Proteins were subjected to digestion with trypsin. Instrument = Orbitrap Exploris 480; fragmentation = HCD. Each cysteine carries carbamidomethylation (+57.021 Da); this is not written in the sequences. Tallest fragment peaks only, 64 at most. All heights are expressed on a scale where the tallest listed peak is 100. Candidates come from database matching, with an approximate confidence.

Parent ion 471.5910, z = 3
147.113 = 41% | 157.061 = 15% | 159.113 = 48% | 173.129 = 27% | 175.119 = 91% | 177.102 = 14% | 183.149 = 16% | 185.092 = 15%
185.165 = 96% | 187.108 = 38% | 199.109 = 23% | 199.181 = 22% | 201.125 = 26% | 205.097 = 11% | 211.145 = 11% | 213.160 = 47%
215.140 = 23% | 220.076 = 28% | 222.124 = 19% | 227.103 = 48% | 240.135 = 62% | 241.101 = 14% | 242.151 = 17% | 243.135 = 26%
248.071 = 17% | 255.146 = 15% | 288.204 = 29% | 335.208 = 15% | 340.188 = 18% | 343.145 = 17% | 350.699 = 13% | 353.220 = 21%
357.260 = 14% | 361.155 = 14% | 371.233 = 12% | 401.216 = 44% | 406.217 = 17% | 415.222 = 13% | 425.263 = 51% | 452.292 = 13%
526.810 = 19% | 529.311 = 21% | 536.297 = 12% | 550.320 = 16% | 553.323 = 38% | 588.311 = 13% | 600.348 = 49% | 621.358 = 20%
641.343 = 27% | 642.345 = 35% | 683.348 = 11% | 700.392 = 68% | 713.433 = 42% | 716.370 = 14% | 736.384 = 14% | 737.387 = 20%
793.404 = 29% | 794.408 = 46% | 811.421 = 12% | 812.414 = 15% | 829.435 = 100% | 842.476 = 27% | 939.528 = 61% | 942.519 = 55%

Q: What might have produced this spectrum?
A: CSILPEIAKPER
ID confidence: 99%
Runners-up: none

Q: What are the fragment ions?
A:
175.119,y1+ +R
401.216,y3+ +PE
529.311,y4+ +K
600.348,y5+ +A
713.433,y6+ +I
842.476,y7+ +E
939.528,y8+ +P
526.810,y9++ +L
248.071,b2+ +CS
361.155,b3+ +I
343.145,b3-H2O+
220.076,a2+
340.188,int(LPE)

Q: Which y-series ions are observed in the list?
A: y1, y3, y4, y5, y6, y7, y8 and y9.

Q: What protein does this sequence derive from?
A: Transport protein Sec61 alpha subunit (733068, Q19AA9), residues 13 to 24 (not unique: other genes encoding it, 1).